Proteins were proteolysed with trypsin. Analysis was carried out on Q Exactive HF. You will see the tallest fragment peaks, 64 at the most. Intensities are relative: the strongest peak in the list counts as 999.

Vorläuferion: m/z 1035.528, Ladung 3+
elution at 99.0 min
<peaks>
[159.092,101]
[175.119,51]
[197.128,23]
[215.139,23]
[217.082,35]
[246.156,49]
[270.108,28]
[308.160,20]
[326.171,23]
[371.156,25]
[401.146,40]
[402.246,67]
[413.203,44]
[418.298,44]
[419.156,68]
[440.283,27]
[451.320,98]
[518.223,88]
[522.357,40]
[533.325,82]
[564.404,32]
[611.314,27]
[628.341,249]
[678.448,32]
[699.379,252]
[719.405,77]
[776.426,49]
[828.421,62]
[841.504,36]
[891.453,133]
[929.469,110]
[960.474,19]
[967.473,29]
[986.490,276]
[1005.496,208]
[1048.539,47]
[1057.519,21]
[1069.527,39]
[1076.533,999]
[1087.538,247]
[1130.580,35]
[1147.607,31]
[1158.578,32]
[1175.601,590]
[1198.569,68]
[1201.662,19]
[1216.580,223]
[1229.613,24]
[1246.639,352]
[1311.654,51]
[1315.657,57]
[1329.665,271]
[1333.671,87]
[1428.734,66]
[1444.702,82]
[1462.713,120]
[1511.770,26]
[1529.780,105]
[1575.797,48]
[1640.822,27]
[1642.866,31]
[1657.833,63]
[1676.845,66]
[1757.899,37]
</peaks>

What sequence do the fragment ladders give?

Converting the precursor at m/z 1035.528 (3+) to neutral mass gives 3103.562 Da.

Take water plus a proton (19.018) as the start and read the y series from the C-terminus:
y1 175.119: +156.101 = R
y2 246.156: +71.037 = A
y(n) 402.246: +156.090 = possibly R, or G + V (order not shown)
y(n) 628.341: +226.095 = possibly E + P (order not shown)
y(n) 699.379: +71.038 = A
y(n) 828.421: +129.042 = E
y(n) 929.469: +101.048 = T
y(n) 986.490: +57.021 = G
y(n) 1087.538: +101.048 = T
y(n) 1216.580: +129.042 = E
y(n) 1329.665: +113.085 = L/I
y(n) 1428.734: +99.069 = V
y(n) 1529.780: +101.046 = T
y(n) 1642.866: +113.086 = L/I
Gap from the last y ion to MH+: 1461.70 = an unresolved gap

b series | from N-terminus | start H+ (1.007):
b1 418.298: +417.291 = L/I with the terminal +304.21
b2 533.325: +115.027 = D
b3 719.405: +186.080 = W
b4 776.426: +57.021 = G
b5 891.453: +115.027 = D
b6 1005.496: +114.043 = N
b7 1076.533: +71.037 = A
b8 1175.601: +99.068 = V
b9 1246.639: +71.038 = A
b10 1333.671: +87.032 = S
b11 1462.713: +129.042 = E
b12 1575.797: +113.084 = L/I
b13 1676.845: +101.048 = T

Result: [TMTpro]-LDWGDNAVASELTVLETGTEA[226.095 Da][156.090 Da]AR, incomplete where a mass is shown. Leu and Ile weigh the same, so both are written L.

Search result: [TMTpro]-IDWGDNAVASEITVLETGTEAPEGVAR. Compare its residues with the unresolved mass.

226.095: PE, 226.095 by calculation
156.090: GV, 156.090 by calculation
Peptide mass: 3103.563 Da (calculated).

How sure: confident
Fragment matches: {"175.12": "y1 +R", "246.16": "y2 +A", "402.25": "y4 +GV", "628.34": "y6 +PE", "699.38": "y7 +A", "828.42": "y8 +E", "929.47": "y9 +T", "986.49": "y10 +G", "1087.54": "y11 +T", "1216.58": "y12 +E", "1329.67": "y13 +L", "1428.73": "y14 +V", "1529.78": "y15 +T", "1642.87": "y16 +I", "418.30": "b1 +[TMTpro]-I", "533.33": "b2 +D", "719.41": "b3 +W", "776.43": "b4 +G", "891.45": "b5 +D", "1005.50": "b6 +N", "1076.53": "b7 +A", "1175.60": "b8 +V", "1246.64": "b9 +A", "1333.67": "b10 +S", "1462.71": "b11 +E", "1575.80": "b12 +I", "1676.85": "b13 +T", "611.31": "y6-NH3", "1069.53": "y11-H2O", "1198.57": "y12-H2O", "1311.65": "y13-H2O", "1511.77": "y15-H2O", "1158.58": "b8-NH3", "1229.61": "b9-NH3", "1315.66": "b10-H2O", "1444.70": "b11-H2O", "1757.90": "b14-H2O", "1048.54": "a7", "1147.61": "a8", "197.13": "int IT-H2O", "215.14": "int IT", "217.08": "int SE", "159.09": "Imm-W"}